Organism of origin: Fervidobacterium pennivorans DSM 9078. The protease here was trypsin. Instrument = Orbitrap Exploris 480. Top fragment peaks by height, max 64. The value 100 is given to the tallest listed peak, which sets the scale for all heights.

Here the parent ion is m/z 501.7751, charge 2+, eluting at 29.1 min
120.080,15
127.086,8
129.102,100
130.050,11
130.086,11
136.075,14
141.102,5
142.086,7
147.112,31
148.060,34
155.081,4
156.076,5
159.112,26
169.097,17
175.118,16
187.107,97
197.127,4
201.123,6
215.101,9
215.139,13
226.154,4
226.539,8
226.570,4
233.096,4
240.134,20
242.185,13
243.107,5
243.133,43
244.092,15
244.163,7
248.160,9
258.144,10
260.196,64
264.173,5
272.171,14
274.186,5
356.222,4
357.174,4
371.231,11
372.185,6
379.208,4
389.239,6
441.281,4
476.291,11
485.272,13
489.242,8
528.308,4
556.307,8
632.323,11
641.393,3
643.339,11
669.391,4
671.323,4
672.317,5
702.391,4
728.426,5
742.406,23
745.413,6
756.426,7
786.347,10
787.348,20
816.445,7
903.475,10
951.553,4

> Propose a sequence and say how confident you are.
VSALKQDIE (very high)

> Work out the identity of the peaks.
130.05 y1-H2O
148.06 y1
159.11 a2
169.10 b2-H2O
187.11 b2
240.13 b3-H2O
243.13 y2-H2O
258.14 b3
357.17 internal-QDI
371.23 b4
372.19 internal-KQD
441.28 internal-ALKQ
485.27 internal-LKQD
632.32 y5
742.41 b7
745.41 y6
816.45 y7
903.48 y8